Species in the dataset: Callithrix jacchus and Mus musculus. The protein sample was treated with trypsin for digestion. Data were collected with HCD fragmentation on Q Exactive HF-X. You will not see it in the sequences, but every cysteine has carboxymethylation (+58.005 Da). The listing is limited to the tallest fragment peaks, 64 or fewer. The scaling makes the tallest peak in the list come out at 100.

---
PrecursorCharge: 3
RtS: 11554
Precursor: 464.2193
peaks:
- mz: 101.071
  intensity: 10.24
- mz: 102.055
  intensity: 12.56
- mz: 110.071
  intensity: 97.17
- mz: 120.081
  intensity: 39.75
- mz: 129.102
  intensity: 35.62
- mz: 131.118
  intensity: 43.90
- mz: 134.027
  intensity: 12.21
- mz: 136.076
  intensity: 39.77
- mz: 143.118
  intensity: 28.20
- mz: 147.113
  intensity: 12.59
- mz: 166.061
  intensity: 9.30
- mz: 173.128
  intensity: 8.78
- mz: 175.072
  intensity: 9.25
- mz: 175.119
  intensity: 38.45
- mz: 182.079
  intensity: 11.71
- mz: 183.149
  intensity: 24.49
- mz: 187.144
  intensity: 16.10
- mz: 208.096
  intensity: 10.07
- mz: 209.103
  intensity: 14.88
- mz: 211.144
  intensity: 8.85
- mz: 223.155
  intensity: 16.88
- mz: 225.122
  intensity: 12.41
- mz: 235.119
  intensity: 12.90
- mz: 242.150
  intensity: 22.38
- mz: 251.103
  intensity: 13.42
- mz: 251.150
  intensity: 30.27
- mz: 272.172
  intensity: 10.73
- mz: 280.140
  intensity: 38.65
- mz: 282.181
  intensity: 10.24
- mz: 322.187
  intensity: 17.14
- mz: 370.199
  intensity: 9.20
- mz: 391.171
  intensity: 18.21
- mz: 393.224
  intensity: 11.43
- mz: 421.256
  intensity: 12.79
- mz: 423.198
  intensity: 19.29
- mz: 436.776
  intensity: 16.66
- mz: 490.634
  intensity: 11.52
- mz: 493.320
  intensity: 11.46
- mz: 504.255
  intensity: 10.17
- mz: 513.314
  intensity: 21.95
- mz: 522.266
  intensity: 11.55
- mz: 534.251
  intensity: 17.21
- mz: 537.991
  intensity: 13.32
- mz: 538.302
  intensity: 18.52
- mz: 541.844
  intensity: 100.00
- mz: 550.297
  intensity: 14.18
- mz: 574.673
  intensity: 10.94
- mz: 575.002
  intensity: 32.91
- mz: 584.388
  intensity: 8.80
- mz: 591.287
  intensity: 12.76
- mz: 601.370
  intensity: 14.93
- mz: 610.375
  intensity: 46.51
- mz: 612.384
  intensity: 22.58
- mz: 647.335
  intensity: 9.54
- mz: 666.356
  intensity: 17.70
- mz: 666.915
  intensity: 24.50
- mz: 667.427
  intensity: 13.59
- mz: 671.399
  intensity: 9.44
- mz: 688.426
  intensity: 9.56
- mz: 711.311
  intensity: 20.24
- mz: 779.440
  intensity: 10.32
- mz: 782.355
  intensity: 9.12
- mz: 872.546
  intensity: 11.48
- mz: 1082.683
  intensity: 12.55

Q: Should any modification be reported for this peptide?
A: Negative.

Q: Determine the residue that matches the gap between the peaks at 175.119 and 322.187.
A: Observed 147.068, residue mass 147.068, matched to phenylalanine (F).

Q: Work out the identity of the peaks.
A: 175.119 -> y1 +R, 322.187 -> y2 +F, 421.256 -> y3 +V, 550.297 -> y4 +E, 711.311 -> y5 +C, 782.355 -> y6 +A, 423.198 -> b4, 522.266 -> b5 +V, 504.255 -> b5-H2O, 591.287 -> b6-H2O, 102.055 -> E immonium, 110.071 -> H immonium, 120.081 -> F immonium

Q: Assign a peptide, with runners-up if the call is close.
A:
- HGLDVSACEVFR - 0.98

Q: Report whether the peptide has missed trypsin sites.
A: Zero missed sites.

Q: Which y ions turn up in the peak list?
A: y1, y2, y3, y4, y5 and y6.

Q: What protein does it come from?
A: Coronin-2B (Coro2b, Q8BH44, Mus musculus), residues 328 to 339 (shared; other genes: 1).